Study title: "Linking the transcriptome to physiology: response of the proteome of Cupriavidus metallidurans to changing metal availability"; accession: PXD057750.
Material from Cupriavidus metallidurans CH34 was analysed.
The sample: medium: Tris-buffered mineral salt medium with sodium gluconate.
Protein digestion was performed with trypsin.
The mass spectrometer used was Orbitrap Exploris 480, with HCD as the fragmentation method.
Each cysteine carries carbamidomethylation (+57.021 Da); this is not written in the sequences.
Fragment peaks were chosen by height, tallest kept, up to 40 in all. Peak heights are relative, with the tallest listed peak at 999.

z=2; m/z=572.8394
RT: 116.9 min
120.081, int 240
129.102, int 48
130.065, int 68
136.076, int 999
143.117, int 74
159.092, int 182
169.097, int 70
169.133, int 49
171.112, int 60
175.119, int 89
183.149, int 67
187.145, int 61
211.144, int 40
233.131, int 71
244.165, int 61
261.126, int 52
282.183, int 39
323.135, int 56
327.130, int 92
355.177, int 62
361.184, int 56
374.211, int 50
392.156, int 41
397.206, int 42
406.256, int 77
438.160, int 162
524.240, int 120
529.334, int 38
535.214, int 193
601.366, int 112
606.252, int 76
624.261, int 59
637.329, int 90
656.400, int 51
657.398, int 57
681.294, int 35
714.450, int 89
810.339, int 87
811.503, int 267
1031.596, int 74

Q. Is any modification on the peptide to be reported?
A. Nope.

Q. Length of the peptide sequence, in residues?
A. Number of residues: 10.

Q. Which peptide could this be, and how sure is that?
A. IGYPLAELIR
Assignment confidence: 99%

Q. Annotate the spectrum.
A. 175.119 y1, 601.366 y5, 714.450 y6, 811.503 y7, 406.256 y7^2+, 1031.596 y9, 171.112 b2, 143.117 a2, 183.149 internal-PL-28, 211.144 internal-PL, 282.183 internal-PLA, 136.076 immonium Y

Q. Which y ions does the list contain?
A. y1, y5, y6, y7 and y9.

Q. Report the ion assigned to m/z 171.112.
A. The identity of the m/z 171.112 peak is b2: the first 2 residues (IG), charge 1+.

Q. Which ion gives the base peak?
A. The ion at m/z 136.076 is immonium Y, corresponding to the immonium ion of tyrosine.

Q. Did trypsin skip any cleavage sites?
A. Missed sites: 0.